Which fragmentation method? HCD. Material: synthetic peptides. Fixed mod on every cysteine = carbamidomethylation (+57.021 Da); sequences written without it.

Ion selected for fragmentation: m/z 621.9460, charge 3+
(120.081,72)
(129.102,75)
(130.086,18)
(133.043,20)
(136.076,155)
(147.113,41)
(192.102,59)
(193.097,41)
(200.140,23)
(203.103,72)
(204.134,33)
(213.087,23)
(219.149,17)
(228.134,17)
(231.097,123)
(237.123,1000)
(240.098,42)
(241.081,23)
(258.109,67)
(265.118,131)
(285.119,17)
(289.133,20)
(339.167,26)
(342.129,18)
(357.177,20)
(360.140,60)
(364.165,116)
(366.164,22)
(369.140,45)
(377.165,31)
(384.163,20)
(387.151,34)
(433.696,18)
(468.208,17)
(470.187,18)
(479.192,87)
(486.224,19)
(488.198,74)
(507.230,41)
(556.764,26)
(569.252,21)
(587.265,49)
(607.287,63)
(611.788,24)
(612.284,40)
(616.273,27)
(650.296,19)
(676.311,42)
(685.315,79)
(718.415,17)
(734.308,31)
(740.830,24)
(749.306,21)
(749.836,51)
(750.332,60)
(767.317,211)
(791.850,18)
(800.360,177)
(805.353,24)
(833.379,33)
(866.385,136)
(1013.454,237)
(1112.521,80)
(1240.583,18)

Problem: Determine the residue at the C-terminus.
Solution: Lysine, i.e. K.

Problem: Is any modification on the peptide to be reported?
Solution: No, none to report.

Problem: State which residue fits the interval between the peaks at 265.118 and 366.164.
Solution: The match is threonine (T): gap 101.046, residue mass 101.048.

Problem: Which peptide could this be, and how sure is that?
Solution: TYTEEQVFVCKDCGK
Match confidence: near certain, 99%

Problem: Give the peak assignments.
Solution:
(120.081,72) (Imm-F)
(129.102,75) (y1-H2O)
(130.086,18) (y1-NH3)
(133.043,20) (Imm-C(cam))
(136.076,155) (Imm-Y)
(147.113,41) (y1)
(192.102,59) (?)
(193.097,41) (?)
(200.140,23) (internal-QV-CO)
(203.103,72) (?)
(204.134,33) (y2)
(213.087,23) (?)
(219.149,17) (?)
(228.134,17) (internal-QV)
(231.097,123) (y4-H2O(2+))
(237.123,1000) (a2)
(240.098,42) (y4(2+))
(241.081,23) (?)
(258.109,67) (internal-EQ)
(265.118,131) (b2)
(285.119,17) (?)
(289.133,20) (internal-CK)
(339.167,26) (internal-EQV-H2O)
(342.129,18) (internal-TEE-H2O)
(357.177,20) (internal-EQV)
(360.140,60) (internal-TEE)
(364.165,116) (y3)
(366.164,22) (b3)
(369.140,45) (internal-EEQ-H2O)
(377.165,31) (?)
(384.163,20) (y6(2+))
(387.151,34) (internal-EEQ)
(433.696,18) (y7(2+))
(468.208,17) (?)
(470.187,18) (?)
(479.192,87) (y4)
(486.224,19) (?)
(488.198,74) (internal-TEEQ)
(507.230,41) (y8(2+))
(556.764,26) (y9(2+))
(569.252,21) (?)
(587.265,49) (?)
(607.287,63) (y5)
(611.788,24) (y10-H2O(2+))
(612.284,40) (y10-NH3(2+))
(616.273,27) (parent-NH3(3+))
(650.296,19) (?)
(676.311,42) (y11-H2O(2+))
(685.315,79) (y11(2+))
(718.415,17) (?)
(734.308,31) (?)
(740.830,24) (y12-H2O(2+))
(749.306,21) (y6-H2O)
(749.836,51) (y12(2+))
(750.332,60) (y12(2+) 13C)
(767.317,211) (y6)
(791.850,18) (y13-NH3(2+))
(800.360,177) (y13(2+))
(805.353,24) (?)
(833.379,33) (?)
(866.385,136) (y7)
(1013.454,237) (y8)
(1112.521,80) (y9)
(1240.583,18) (y10)

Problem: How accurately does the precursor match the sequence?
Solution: That is an error of -0.9 ppm, since the calculated m/z is 621.9466.

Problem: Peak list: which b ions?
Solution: b2 and b3.

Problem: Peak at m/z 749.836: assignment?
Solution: m/z 749.836 is y12(2+): the last 12 residues (EEQVFVCKDCGK), charge 2+.